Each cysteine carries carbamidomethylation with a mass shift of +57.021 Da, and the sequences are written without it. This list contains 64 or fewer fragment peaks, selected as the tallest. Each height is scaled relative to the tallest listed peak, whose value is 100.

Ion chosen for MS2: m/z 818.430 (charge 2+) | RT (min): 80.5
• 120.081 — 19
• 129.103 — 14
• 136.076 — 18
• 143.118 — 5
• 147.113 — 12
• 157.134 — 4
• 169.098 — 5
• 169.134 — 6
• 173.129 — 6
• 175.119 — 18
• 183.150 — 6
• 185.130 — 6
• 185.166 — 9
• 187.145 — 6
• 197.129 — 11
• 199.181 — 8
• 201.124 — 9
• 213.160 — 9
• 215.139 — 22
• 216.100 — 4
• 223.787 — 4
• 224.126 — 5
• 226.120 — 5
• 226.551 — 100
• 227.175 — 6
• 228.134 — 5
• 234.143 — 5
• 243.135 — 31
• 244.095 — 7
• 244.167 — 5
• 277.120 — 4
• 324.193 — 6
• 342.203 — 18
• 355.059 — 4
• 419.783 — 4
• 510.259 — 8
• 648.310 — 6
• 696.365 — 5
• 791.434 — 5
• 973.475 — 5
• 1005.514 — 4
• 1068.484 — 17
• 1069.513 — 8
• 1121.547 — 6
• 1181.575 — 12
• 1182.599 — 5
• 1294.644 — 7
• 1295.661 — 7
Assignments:
| m/z | ion |
|---|---|
| 147.113 | y1 +K |
| 234.143 | y2 +S |
| 510.259 | y4 +FE |
| 696.365 | y6 +SV |
| 1068.484 | y9 +DQE |
| 1181.575 | y10 +L |
| 1294.644 | y11 +L |
| 243.135 | b2 +EI |
| 342.203 | b3 +V |
| 129.103 | y1-18 |
| 324.193 | b3-18 |
| 215.139 | a2 |
| 120.081 | imm F |
Assignment: EIVLLDQESVFESK 99%
Modified residues: none
Theoretical neutral mass: 1634.8403 Da
Bonds covered: 8 of 13
Order not fixed by the main ion series: E1-I2, D6-E8, S9-V10, F11-E12

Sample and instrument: Conditions of this sample: material: tomb wall material. Enzyme used for proteolysis: trypsin. Instrument of acquisition: Orbitrap Exploris 480.